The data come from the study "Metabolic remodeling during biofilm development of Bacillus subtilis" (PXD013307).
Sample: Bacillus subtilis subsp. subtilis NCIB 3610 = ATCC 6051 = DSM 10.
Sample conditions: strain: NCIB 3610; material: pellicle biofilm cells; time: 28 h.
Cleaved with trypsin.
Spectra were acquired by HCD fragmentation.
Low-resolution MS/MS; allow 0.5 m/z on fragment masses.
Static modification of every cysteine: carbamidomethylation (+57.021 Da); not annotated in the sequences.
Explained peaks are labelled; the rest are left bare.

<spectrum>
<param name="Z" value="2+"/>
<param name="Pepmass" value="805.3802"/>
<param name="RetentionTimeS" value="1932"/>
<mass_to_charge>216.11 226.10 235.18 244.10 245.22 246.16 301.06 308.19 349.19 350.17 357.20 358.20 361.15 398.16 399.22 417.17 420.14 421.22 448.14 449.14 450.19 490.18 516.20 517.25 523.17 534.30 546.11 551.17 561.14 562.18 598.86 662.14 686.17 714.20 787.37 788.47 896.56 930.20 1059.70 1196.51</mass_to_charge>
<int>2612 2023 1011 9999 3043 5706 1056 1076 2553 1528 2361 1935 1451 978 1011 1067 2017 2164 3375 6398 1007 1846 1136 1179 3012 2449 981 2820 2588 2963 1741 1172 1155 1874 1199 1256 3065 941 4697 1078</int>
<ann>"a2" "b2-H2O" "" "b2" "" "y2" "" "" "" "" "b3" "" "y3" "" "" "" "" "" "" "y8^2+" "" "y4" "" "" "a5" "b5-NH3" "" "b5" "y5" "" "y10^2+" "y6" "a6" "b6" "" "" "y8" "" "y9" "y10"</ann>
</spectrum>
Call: NELGHYSFTAEDVK
Estimated confidence: confident
Calculated monoisotopic mass: 1608.7420 Da
Mass error: +2.4 ppm
Matched intensity: 63%
Backbone bonds with an ion: 10 of 13
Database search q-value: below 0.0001
From protein: Chromosome-anchoring protein RacA (racA, P45870)
Measured neutral mass: 1608.746 Da
Order not shown by the fragments: N1-E2, S7-F8, V13-K14